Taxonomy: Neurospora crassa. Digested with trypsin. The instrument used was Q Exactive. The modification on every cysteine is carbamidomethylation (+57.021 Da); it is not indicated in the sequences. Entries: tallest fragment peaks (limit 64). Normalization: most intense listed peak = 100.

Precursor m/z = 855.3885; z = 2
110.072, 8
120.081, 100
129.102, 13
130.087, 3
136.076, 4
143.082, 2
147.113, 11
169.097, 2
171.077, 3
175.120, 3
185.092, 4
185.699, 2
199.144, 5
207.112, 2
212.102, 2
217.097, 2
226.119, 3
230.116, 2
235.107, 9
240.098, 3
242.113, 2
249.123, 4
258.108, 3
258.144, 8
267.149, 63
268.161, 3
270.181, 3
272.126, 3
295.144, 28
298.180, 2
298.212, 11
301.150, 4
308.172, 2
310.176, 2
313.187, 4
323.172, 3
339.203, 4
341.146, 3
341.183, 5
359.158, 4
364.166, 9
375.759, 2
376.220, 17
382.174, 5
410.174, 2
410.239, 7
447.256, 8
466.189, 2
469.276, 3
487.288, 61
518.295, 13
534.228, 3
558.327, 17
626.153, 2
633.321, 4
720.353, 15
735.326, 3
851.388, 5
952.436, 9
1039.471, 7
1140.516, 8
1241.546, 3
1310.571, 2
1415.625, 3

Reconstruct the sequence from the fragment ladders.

The 2+ precursor ion, m/z 855.3885, has neutral mass 1708.762 Da.

y fragments, read from the C-terminus, starting with one water and one proton (19.018):
y1 147.113: +128.095 = K
y3 376.220: +229.107 = perhaps Q + T (order unknown)
y4 447.256: +71.036 = A
y5 518.295: +71.039 = A
y6 633.321: +115.026 = D
y7 720.353: +87.032 = S
y8 851.388: +131.035 = M
y9 952.436: +101.048 = T
y10 1039.471: +87.035 = S
y11 1140.516: +101.045 = T
y12 1241.546: +101.030 = T
y14 1415.625: +174.079 = a mass that would fit S + S
Last y ion to MH+: 294.14 = a mass that would fit F + F

We read the b series from the N-terminus, starting from a proton (1.007):
b2 295.144: +294.137 = a mass that would fit F + F
b3 382.174: +87.030 = S

The complement of y 1241.546 lies 87.06 from b 382.174: S

Reading, N- to C-terminus: [294.137 Da]SSTTSTMSDAA[229.107 Da]K (unresolved stretches are given as masses).

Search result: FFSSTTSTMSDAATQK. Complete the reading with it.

Gap 294.137 -> FF (294.137)
Gap 229.107 -> TQ (229.106)
Calculated mass 1708.761 Da; observed 1708.762 Da.

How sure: almost certain, 99%
Peak identities:
* 147.113 = y_1
* 376.220 = y_3
* 447.256 = y_4
* 518.295 = y_5
* 633.321 = y_6
* 720.353 = y_7
* 851.388 = y_8
* 952.436 = y_9
* 1039.471 = y_10
* 1140.516 = y_11
* 1241.546 = y_12
* 1415.625 = y_14
* 295.144 = b_2
* 382.174 = b_3
* 129.102 = y_1-H2O
* 130.087 = y_1-NH3
* 258.144 = y_2-NH3
* 1310.571 = y_13-H2O
* 364.166 = b_3-H2O
* 267.149 = a_2
* 143.082 = AA internal
* 207.112 = FS-CO internal
* 217.097 = FS-H2O internal
* 235.107 = FS internal
* 258.108 = DAA internal
* 301.150 = ATQ internal
* 359.158 = DAAT internal
* 120.081 = imm. F